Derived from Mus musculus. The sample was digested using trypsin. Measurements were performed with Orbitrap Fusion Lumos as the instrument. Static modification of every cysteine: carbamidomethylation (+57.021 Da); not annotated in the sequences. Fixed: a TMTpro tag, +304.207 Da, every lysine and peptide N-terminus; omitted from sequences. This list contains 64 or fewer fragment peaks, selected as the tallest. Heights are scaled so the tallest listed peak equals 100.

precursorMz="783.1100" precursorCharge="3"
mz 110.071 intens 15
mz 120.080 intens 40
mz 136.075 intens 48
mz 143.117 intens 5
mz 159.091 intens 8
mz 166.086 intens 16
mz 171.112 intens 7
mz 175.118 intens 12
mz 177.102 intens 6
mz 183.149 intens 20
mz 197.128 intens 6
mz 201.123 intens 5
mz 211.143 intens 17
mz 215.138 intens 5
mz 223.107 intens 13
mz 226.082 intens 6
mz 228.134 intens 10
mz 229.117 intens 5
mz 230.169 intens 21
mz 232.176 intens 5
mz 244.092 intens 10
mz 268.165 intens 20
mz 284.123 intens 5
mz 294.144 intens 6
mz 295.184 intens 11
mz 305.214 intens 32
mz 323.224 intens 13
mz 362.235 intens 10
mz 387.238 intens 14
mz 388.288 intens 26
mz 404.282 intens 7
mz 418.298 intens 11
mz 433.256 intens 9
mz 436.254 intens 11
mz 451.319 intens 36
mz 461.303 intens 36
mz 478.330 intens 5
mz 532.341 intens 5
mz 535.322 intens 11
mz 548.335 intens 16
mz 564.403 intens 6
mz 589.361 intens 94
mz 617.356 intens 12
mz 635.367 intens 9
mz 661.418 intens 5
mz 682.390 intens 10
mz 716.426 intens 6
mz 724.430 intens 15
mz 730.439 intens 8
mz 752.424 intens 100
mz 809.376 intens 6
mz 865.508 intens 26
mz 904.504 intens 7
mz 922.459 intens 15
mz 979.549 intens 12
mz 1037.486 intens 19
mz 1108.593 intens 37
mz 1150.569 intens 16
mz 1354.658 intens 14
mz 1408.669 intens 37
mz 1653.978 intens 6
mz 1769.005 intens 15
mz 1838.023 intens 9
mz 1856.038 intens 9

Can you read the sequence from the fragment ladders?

The precursor sits at m/z 783.1100 with charge 3+, so the neutral mass is 2346.308 Da.

Stepping through the y ions from the C-terminus, beginning from water plus a proton (19.018):
y1 166.086: +147.068 = F
y2 223.107: +57.021 = G
y3 294.144: +71.037 = A
Taking the last y ion from MH+ leaves 2053.17 = an unresolved gap

Take a proton (1.007) as the start and read the b series from the N-terminus:
b1 362.235: +361.228 = G with the terminal +304.21
b2 461.303: +99.068 = V
b3 589.361: +128.058 = Q
b4 752.424: +163.063 = Y
b5 865.508: +113.084 = L/I
b6 979.549: +114.041 = N
b7 1108.593: +129.044 = E
b9 1653.978: +545.385 = possibly K(+304.21) + L/I
b10 1769.005: +115.027 = D
b11 1856.038: +87.033 = S

From b 1856.038, y 294.144 and the neutral mass: 198.14 = perhaps V + V

What the steps support is GVQYLNE(545.385 Da)DS(198.14 Da)AGF; they leave the rest open. L stands for leucine or isoleucine, which have the same mass.

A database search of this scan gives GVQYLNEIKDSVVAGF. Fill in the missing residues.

IK[TMTpro] accounts for the 545.385 gap (calc. 545.386).
VV accounts for the 198.14 gap (calc. 198.137).
The whole peptide comes to 2346.308 Da, against 2346.308 measured.

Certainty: 99%
Peak identities:
mz,ion
120.080,immonium F
136.075,immonium Y
143.117,int VA-CO
166.086,y1
171.112,int VA
223.107,y2
226.082,int NE-H2O
228.134,int VQ
244.092,int NE
294.144,y3
305.214,cleaved tag
362.235,b1
461.303,b2
548.335,int KD
589.361,b3
617.356,int KDS-H2O
635.367,int KDS
661.418,int IKD
724.430,a4
752.424,b4
865.508,b5
979.549,b6
1108.593,b7
1653.978,b9
1769.005,b10
1838.023,b11-H2O
1856.038,b11